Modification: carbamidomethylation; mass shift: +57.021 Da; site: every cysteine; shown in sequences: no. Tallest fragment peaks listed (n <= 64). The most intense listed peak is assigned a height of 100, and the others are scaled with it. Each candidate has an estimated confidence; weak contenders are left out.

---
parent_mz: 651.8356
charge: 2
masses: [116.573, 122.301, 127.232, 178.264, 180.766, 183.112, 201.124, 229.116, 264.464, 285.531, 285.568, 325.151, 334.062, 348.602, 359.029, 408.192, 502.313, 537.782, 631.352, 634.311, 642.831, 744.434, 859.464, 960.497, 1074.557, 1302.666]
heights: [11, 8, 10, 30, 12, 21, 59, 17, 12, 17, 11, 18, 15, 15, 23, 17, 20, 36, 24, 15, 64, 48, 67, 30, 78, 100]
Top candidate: EVNTDLEQAKR
Est. probability: 99%
Mods: none
Formula: C53H91N17O21
Monoisotopic mass: 1301.6575 Da
Error: -0.7 ppm
Intensity explained: 72%
Bond coverage: 6 of 10
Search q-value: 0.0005
Protein match: Proline dehydrogenase 1, mitochondrial (slgA, Q04499)
Protein positions: 490-500
Observed mass: 1301.657 Da
Peaks accounted for:
1302.666 p
1074.557 y9
859.464 y7
642.831 p-H2O++
201.124 a2
744.434 y6
537.782 y9++
960.497 y8
631.352 y5
502.313 y4
325.151 b3-H2O
229.116 b2

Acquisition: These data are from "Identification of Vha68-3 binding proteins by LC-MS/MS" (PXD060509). Species of origin: Drosophila melanogaster. Experimental condition: strain: S2 cell line; material: cells; extract: anti-HA immunoprecipitate, in-gel digest. The sample was digested using trypsin. The experiment used Orbitrap Fusion Lumos as its mass spectrometer. Multiply charged fragments may be listed at their singly charged m/z, since the data were charge-deconvoluted.